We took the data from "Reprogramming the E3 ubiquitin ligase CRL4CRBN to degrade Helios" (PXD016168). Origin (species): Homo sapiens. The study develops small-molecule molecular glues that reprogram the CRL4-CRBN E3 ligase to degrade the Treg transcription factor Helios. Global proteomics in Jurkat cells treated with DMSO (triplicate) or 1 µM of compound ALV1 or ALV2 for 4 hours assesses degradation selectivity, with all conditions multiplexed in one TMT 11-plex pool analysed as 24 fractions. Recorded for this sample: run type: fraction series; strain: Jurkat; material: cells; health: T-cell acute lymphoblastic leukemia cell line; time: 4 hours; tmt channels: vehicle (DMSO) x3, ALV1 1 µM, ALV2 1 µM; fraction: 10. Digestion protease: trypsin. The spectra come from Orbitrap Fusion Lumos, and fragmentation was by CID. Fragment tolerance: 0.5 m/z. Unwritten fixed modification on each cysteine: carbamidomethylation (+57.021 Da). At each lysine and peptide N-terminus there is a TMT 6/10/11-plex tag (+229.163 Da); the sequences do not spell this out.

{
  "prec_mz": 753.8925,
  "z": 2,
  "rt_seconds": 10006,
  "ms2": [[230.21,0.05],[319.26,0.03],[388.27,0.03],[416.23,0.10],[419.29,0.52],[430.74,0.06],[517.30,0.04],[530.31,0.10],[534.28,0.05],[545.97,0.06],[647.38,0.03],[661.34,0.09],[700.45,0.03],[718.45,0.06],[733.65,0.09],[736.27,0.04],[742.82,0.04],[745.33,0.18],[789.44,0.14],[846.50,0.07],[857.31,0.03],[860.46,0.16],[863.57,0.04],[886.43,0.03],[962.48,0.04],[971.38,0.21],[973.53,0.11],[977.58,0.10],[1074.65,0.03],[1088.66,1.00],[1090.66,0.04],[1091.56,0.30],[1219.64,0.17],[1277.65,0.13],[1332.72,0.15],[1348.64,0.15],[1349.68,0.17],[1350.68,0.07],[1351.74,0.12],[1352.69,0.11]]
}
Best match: WNMQALDMIR
Chance of being right: 0.99
Precursor mass error: +1.2 ppm
Cleavages seen: 9 of 9
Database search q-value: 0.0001
Protein's organism: Homo sapiens
Interpreted peaks:
mz,ion
388.27,a1
416.23,b1
419.29,y3
517.30,y4-NH3
530.31,b2
534.28,y4
647.38,y5
661.34,b3
700.45,y6-H2O
718.45,y6
789.44,b4
846.50,y7
860.46,b5
973.53,b6
977.58,y8
1074.65,y9-NH3
1088.66,b7
1091.56,y9
1219.64,b8
1332.72,b9